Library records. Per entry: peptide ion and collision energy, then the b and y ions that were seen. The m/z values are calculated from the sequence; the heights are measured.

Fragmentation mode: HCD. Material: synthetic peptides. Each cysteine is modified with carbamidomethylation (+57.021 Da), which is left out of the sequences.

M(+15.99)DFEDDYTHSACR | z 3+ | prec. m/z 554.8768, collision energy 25
175.119,2% y1
263.070,41% b2
315.642,16% y5++
335.150,2% y2
366.166,9% y6++
406.187,6% y3
410.138,19% b3
447.698,21% y7++
493.219,23% y4
505.211,29% y8++
539.181,4% b4
562.725,87% y9++
585.706,2% b9++
627.246,89% y10++
630.278,15% y5
654.208,2% b5
700.780,100% y11++
731.325,7% y6
758.294,41% y12++
769.234,4% b6
894.389,2% y7
932.298,1% b7
1124.443,2% y9

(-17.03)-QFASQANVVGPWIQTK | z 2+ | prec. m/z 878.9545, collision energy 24
147.113,9% y1
248.160,18% y2
330.145,21% b3
376.219,36% y3
417.177,11% b4
489.303,10% y4
545.235,27% b5
616.273,55% b6
670.870,17% y12++
730.315,22% b7
772.435,30% y6
928.525,100% y8
985.474,5% b10
1027.594,23% y9
1141.636,38% y10
1212.674,29% y11
1340.732,11% y12
1381.690,3% b13

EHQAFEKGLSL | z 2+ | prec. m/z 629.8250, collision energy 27
110.071,3% imm H
132.102,5% y1
219.134,42% y2
267.109,100% b2
332.218,2% y3
389.239,2% y4
395.167,41% b3
435.709,1% b7++
464.220,9% b8++
466.204,15% b4
496.774,2% y9++
517.334,17% y5
520.762,18% b9++
564.278,24% b10++
565.304,36% y10++
613.273,10% b5
646.377,24% y6
742.315,11% b6
793.445,26% y7
864.483,46% y8
870.410,4% b7
927.432,4% b8
992.541,45% y9
1040.516,13% b9
1127.548,2% b10

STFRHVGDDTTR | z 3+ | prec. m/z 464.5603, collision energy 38
175.119,32% y1
189.087,11% b2
276.167,9% y2
315.161,14% b5++
364.696,1% b6++
377.214,64% y3
450.712,10% y8++
492.257,100% b4
508.233,4% b9++
528.763,9% y9++
602.297,37% y10++
607.268,21% y5
629.315,56% b5
652.821,13% y11++
664.290,98% y6
763.358,17% y7
900.432,13% b8

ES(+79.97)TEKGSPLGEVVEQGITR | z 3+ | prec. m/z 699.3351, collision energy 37
175.119,19% y1
276.167,14% y2
389.251,5% y3
446.272,37% y4
533.726,3% b10++
574.331,47% y5
598.248,3% b11++
703.373,82% y6
785.433,3% y15++
799.287,6% b7
802.442,100% y7
901.510,23% y8
1009.424,3% b9
1030.553,4% y9
1066.445,5% b10
1087.574,18% y10
1195.488,7% b11

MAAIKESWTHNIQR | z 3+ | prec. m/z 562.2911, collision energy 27
175.119,7% y1
203.085,36% b2
274.122,50% b3
334.185,29% y5++
384.709,7% y6++
416.262,7% y3
521.265,14% y8++
530.305,43% y4
578.284,7% b10++
585.786,36% y9++
635.306,7% b11++
649.834,100% y10++
667.363,29% y5
706.376,43% y11++
741.894,86% y12++
768.411,14% y6
777.413,64% y13++
1170.565,7% y9

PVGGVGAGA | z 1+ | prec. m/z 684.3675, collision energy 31
147.076,11% y2
197.128,35% b2
218.114,5% y3
254.150,27% b3
275.135,25% y4
311.171,100% b4
374.203,12% y5
410.240,73% b5
431.225,6% y6
467.261,21% b6
488.246,34% y7
538.298,43% b7
587.315,8% y8
595.320,7% b8

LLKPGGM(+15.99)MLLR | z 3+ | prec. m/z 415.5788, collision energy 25
175.119,5% y1
227.175,8% b2
288.203,8% y2
357.204,2% b7++
401.287,11% y3
445.733,88% y8++
509.780,100% y9++
532.328,14% y4
566.323,24% y10++
566.366,2% b6
713.401,3% b7
736.384,2% y6
793.406,9% y7
844.442,2% b8
890.459,51% y8

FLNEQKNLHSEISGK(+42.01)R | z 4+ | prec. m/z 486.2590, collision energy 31
175.119,13% y1
245.143,10% y4++
261.160,16% b2
301.685,2% y5++
345.224,5% y2
375.203,3% b3
402.246,34% y3
447.558,2% b11+++
478.251,16% y8++
489.278,100% y4
534.793,5% y9++
561.292,50% y14+++
562.796,2% b9++
591.815,14% y10++
598.987,44% y15+++
602.362,33% y5
606.312,3% b10++
632.304,2% b5
655.862,20% y11++
670.833,13% b11++
719.892,11% y12++
727.375,6% b12++
784.413,13% y13++
818.437,44% y7
841.434,7% y14++
955.496,9% y8
1182.623,4% y10

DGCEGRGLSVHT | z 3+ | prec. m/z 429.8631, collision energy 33
120.066,22% y1
173.056,42% b2
222.116,2% y4++
257.124,93% y2
333.086,17% b3
356.193,7% y3
385.219,5% y7++
413.730,72% y8++
443.225,28% y4
478.251,100% y9++
558.267,37% y10++
586.777,24% y11++
613.330,8% y6
932.389,4% b9
955.496,3% y9

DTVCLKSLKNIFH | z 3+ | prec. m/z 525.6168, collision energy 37
156.077,100% y1
217.082,20% b2
303.145,24% y2
316.150,1% b3
329.687,2% y5++
416.229,4% y3
429.745,2% y7++
476.181,1% b4
493.793,7% y8++
530.272,9% y4
550.335,5% y9++
630.350,22% y10++
658.367,6% y5
679.884,7% y11++
771.451,3% y6
804.392,1% b7
858.483,9% y7
986.578,5% y8
1099.662,2% y9

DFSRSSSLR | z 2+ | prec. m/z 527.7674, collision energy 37
175.119,34% y1
263.103,9% b2
288.203,2% y2
353.204,3% y6++
375.235,2% y3
396.720,8% y7++
462.267,7% y4
470.254,100% y8++
506.236,4% b4
549.299,26% y5
680.300,3% b6
767.332,16% b7
880.416,9% b8

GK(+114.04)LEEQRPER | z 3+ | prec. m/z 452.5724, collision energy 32
175.119,4% y1
300.167,2% b2
343.191,10% y5++
401.214,4% y3
407.712,7% y6++
472.233,24% y7++
528.775,100% y8++
649.844,4% y9++